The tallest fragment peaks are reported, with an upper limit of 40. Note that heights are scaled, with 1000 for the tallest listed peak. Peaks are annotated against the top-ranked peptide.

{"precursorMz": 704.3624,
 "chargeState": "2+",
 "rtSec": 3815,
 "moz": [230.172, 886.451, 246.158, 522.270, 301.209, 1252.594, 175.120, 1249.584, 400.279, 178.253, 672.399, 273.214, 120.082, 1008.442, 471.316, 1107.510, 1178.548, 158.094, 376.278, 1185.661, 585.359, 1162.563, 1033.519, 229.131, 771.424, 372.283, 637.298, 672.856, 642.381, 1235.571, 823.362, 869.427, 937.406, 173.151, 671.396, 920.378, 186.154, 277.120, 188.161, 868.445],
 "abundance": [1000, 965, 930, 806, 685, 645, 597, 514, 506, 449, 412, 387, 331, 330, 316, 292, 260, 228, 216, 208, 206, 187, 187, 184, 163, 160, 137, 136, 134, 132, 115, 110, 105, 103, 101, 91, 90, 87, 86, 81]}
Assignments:
* 175.12 = y1 +R
* 246.16 = y2 +A
* 522.27 = y4 +FE
* 637.30 = y5 +D
* 823.36 = y7 +GQ[+0.9840]
* 937.41 = y8 +N
* 1008.44 = y9 +A
* 1107.51 = y10 +V
* 301.21 = b1 +[+229.1629]-A
* 400.28 = b2 +V
* 471.32 = b3 +A
* 585.36 = b4 +N
* 642.38 = b5 +G
* 771.42 = b6 +Q[+0.9840]
* 886.45 = b7 +D
* 1033.52 = b8 +F
* 1162.56 = b9 +E
* 158.09 = y1-NH3
* 229.13 = y2-NH3
* 920.38 = y8-NH3
* 868.45 = b7-H2O
* 869.43 = b7-NH3
* 273.21 = a1
* 372.28 = a2
* 277.12 = FE internal
* 120.08 = imm F
* 230.17 = whole tag
What it could be: {"[+229.1629]-AVANGQ[+0.9840]DFEAR": "99%"}
Formula: C57[13C]4H95N16[15N]O21
Theoretical neutral mass: 1406.6993 Da
Precursor error: +7.8 ppm
Cleavages seen: 10 of 10
Source protein: Iron-containing alcohol dehydrogenase (Dhaf_0514, B8FUT5)
Protein positions: 234-244
Observed mass: 1406.710 Da
Stretches of unproven order: none

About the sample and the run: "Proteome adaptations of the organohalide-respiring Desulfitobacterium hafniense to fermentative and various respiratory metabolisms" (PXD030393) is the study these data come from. The sample under study is from Desulfitobacterium hafniense DCB-2. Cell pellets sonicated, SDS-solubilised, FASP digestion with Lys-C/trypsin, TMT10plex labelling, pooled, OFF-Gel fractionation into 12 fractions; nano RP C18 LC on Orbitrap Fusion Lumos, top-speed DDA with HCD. Proteins were cut into peptides with trypsin. Fragmentation by HCD; spectra measured on Orbitrap Fusion Lumos.